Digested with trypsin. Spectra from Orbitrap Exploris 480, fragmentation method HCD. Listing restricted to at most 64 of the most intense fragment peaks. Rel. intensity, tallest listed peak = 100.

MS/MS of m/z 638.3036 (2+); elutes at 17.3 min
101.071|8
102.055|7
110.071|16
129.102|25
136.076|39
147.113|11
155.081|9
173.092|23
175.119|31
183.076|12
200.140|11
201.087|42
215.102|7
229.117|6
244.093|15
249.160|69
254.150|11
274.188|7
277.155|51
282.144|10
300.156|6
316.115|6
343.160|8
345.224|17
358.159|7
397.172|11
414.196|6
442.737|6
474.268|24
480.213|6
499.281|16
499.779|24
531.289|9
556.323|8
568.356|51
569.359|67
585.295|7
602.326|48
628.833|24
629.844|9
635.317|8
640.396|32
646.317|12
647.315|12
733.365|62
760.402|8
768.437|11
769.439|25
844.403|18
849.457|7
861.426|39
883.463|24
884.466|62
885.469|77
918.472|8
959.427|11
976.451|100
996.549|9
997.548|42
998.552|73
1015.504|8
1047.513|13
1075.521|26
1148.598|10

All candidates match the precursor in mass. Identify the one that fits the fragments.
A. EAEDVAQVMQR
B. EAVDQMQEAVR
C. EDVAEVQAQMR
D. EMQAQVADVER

Which one? B, EAVDQMQEAVR. Matching the b and y ions to the spectrum gives 3 for A, 11 for B, 2 for C and 2 for D.

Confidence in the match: 99%
Annotation: [(175.119, "y1"), (274.188, "y2"), (345.224, "y3"), (474.268, "y4"), (602.326, "y5"), (733.365, "y6"), (861.426, "y7"), (976.451, "y8"), (1075.521, "y9"), (201.087, "b2"), (300.156, "b3"), (585.295, "y5-NH3"), (844.403, "y7-NH3"), (959.427, "y8-NH3"), (480.213, "y8-NH3(2+)"), (183.076, "b2-H2O"), (282.144, "b3-H2O"), (397.172, "b4-H2O"), (102.055, "a1"), (173.092, "a2"), (343.160, "internal-VDQ"), (414.196, "internal-AVDQ"), (101.071, "imm Q")]
Likely interfering peptide: YLIDEAPPAKR, charge 2, m/z 636.85; its peaks: b2 277.155, y5 568.356, y7 768.437, y8 883.463, y9 996.549